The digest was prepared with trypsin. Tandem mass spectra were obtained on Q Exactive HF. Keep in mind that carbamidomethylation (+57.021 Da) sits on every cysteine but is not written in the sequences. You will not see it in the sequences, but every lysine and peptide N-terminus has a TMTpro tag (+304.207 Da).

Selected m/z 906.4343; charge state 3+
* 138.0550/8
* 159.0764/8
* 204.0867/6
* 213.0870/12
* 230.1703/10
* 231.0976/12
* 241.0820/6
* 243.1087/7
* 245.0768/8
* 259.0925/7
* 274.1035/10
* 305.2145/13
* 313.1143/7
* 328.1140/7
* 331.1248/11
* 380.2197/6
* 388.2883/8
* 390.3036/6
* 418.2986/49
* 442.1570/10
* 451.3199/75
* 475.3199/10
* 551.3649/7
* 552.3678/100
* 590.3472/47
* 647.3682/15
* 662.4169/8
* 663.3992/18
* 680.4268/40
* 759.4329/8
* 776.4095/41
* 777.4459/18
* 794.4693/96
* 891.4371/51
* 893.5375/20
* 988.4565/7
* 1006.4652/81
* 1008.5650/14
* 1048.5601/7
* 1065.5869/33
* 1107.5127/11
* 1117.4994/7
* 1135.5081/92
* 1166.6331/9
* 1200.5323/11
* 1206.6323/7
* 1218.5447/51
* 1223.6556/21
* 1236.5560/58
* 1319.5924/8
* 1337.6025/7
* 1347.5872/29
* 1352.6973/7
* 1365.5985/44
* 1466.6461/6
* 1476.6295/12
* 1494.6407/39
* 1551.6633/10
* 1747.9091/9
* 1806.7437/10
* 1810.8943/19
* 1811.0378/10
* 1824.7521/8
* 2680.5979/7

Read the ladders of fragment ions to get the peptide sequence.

The precursor appears at m/z 906.4343 with charge 3+; its neutral mass is 2716.281 Da.

The y series goes from the C-terminus, and its starting value is water plus a proton (19.018):
y1 451.3199: +432.3021 = K(+304.21)
y2 552.3678: +101.0479 = T
y3 680.4268: +128.0590 = Q
y4 794.4693: +114.0425 = N
y5 893.5375: +99.0682 = V
y6 1008.5650: +115.0275 = D
y7 1065.5869: +57.0219 = G
y8 1166.6331: +101.0462 = T
y9 1223.6556: +57.0225 = G
y10 1352.6973: +129.0417 = E
How far from the last y ion to MH+? 1364.59 = a gap of unknown composition

b fragments, read from the N-terminus, starting with one proton (1.007):
b1 418.2986: +417.2913 = L/I with the terminal +304.21
b2 475.3199: +57.0213 = G
b3 590.3472: +115.0273 = D
b4 647.3682: +57.0210 = G
b5 776.4095: +129.0413 = E
b6 891.4371: +115.0276 = D
b7 1006.4652: +115.0281 = D
b8 1135.5081: +129.0429 = E
b9 1236.5560: +101.0479 = T
b10 1365.5985: +129.0425 = E
b11 1494.6407: +129.0422 = E
b12 1551.6633: +57.0226 = G
b? 1824.7521: +273.0888 = a gap of unknown composition

The sequence assigned to this spectrum is IGDGEDDETEEGTGDVNQTK, and its computed mass is 2716.281 Da. The ladders do not distinguish L from I.

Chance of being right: 0.99
Peak annotations: GT internal 159.08 | ET-H2O internal 213.09 | ET internal 231.10 | EE-H2O internal 241.08 | NQ internal 243.11 | ED internal 245.08 | EE internal 259.09 | TGD internal 274.10 | whole tag 305.21 | GTGD internal 331.12 | a1 390.30 | b1 418.30 | y1 451.32 | b2 475.32 | y2 552.37 | b3 590.35 | b4 647.37 | y3-H2O 662.42 | y3-NH3 663.40 | y3 680.43 | b5 776.41 | y4-NH3 777.45 | y4 794.47 | b6 891.44 | y5 893.54 | b7-H2O 988.46 | b7 1006.47 | y6 1008.57 | y7-NH3 1048.56 | y7 1065.59 | a8 1107.51 | b8-H2O 1117.50 | b8 1135.51 | y8 1166.63 | y9-NH3 1206.63 | b9-H2O 1218.54 | y9 1223.66 | b9 1236.56 | a10 1337.60 | b10-H2O 1347.59 | y10 1352.70 | b10 1365.60 | a11 1466.65 | b11-H2O 1476.63 | b11 1494.64 | b12 1551.66 | b15-H2O 1806.74 | b15 1824.75